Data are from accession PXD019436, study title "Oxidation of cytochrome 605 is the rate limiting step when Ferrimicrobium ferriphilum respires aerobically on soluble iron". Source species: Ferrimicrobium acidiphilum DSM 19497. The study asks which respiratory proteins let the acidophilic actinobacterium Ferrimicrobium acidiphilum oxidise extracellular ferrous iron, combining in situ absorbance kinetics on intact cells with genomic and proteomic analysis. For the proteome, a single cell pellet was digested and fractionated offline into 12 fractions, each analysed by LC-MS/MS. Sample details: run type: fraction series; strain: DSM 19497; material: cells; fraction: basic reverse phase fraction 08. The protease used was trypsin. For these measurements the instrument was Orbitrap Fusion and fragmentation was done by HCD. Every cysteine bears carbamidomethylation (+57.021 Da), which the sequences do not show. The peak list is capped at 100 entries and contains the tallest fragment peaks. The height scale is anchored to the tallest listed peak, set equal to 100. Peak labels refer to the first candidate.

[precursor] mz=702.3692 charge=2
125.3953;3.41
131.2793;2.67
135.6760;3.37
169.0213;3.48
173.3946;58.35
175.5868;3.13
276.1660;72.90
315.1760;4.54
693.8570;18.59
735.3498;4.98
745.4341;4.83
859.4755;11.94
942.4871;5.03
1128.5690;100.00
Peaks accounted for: y2 +TR = 276.1660, y7 = 745.4341, b10 = 1128.5690, precursor-NH3++ = 693.8570
Leading candidate: RIMEEIGIADTR
Chance of being right: 0.60